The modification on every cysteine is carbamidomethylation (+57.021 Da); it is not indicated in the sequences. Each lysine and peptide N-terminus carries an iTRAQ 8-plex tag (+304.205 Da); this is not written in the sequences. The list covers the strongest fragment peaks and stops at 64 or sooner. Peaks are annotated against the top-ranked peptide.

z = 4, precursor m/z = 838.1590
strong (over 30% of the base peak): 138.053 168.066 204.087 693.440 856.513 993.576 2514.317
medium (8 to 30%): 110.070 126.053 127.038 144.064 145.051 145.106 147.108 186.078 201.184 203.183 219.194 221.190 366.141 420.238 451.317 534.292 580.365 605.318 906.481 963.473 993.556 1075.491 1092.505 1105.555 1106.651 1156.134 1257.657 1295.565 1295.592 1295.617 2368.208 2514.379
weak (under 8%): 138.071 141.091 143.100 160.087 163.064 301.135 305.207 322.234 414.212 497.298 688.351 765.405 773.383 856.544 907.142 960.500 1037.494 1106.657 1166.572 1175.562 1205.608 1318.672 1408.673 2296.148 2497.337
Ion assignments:
y(1) +K	451.317
y(2) +E	580.365
y(3) +L	693.440
y(4) +Y	856.513
y(5) +H	993.576
y(6) +L	1106.651
b(1) +D	420.238
b(2) +N	534.292
b(3) +A	605.318
b(6) +TQE	963.473
b(7) +E	1092.505
b(8) +I	1205.608
b(9) +L	1318.672
b(4)-H2O	688.351
b(7)-NH3	1075.491
HexNAc fragment oxonium	138.053
HexNAc fragment oxonium	144.064
HexNAc-2H2O oxonium	168.066
HexNAc-H2O oxonium	186.078
HexNAc oxonium	204.087
HexHexNAc oxonium	366.141
Y2(3+)	906.481
Y3(3+)	960.500
Y0(2+)	1156.134
Y1(2+)	1257.657
Y1	2514.317
internal LHY	414.212
imm H	110.070
Match: DNATQEEILHYLEK, glycosylated (about 1038 Da of glycan, composition uncertain)
Confidence: strong
Precursor neutral mass: 3348.607 Da

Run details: The sample analysed here came from Mus musculus. Conditions of this sample: material: cultured fibroblast cells; time: 24 h treatment; medium: DMEM with 10% fetal bovine serum; mixed in run: normal NIH-3T3 and Ras-transformed NIH-3T3 cells treated with vehicle (DMSO), geldanamycin, PU-H71 or pochoxime A. Digestion of the proteins employed trypsin. For these measurements the instrument was TripleTOF 5600.